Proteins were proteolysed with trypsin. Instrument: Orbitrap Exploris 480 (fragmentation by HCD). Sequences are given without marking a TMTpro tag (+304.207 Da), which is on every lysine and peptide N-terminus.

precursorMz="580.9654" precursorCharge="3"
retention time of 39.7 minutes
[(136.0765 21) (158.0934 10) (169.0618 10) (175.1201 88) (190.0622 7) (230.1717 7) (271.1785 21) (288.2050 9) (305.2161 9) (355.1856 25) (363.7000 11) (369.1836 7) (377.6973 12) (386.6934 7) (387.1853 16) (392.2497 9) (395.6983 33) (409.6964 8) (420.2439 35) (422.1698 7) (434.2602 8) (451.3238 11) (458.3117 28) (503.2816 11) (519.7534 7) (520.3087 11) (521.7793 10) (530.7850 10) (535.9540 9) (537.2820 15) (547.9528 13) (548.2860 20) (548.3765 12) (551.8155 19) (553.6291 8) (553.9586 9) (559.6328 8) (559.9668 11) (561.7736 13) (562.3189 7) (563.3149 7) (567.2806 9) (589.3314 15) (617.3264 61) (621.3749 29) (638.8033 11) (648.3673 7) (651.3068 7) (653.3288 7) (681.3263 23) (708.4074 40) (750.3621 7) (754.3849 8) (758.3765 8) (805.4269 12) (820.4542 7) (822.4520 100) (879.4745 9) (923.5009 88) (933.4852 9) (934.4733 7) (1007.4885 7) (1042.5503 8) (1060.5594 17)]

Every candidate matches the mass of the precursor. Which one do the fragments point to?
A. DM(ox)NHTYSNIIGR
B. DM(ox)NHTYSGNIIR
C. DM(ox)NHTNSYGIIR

Option C. Matched ions (b and y): 10 for A, 10 for B and 13 for C.

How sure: 99%
Ions assigned:
822.4520  y7
175.1201  y1
923.5009  y8
617.3264  b3-CH4SO
708.4074  y6
420.2439  b1
621.3749  y5
458.3117  y4
681.3263  b3
136.0765  immonium Y
271.1785  y2-NH3
1060.5594  y9
805.4269  y7-NH3
559.9668  p-CH4SO³⁺ 13C
503.2816  b2-CH4SO
158.0934  y1-NH3
530.7850  y9²⁺
521.7793  y9-H2O²⁺
305.2161  tag ion
392.2497  a1
567.2806  b2
288.2050  y2
409.6964  b4²⁺
754.3849  b4-CH4SO
559.6328  p-CH4SO³⁺
1042.5503  y9-H2O
653.3288  a3
422.1698  internal NSYG